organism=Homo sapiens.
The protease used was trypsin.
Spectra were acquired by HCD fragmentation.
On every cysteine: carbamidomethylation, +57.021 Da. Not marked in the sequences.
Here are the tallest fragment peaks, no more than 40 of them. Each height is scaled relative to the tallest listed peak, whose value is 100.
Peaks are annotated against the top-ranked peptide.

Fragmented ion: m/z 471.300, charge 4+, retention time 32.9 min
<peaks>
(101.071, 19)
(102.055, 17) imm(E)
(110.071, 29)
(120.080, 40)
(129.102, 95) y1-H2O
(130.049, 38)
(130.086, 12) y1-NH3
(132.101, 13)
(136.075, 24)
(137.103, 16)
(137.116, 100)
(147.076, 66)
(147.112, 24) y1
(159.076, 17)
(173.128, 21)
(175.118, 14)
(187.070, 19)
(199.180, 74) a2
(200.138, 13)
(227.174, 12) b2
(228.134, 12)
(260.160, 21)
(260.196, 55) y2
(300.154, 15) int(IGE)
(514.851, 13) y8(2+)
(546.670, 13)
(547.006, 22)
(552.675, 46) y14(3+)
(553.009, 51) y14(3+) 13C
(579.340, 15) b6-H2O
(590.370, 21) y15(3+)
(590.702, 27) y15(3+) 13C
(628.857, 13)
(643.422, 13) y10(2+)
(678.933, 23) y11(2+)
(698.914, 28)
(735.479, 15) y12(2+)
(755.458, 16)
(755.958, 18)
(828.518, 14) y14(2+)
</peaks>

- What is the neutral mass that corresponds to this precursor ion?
  A neutral mass of 1881.171 Da follows from (m/z − 1.00728) × 4.

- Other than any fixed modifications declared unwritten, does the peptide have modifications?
  Modifications to report: none.

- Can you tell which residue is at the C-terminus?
  That is lysine (K).

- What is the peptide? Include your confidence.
  LIGELAKEIRKKKDLK
Reliability: near certain, 99%

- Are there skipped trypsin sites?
  5 in total, after K7, R10, K11, K12 and K13.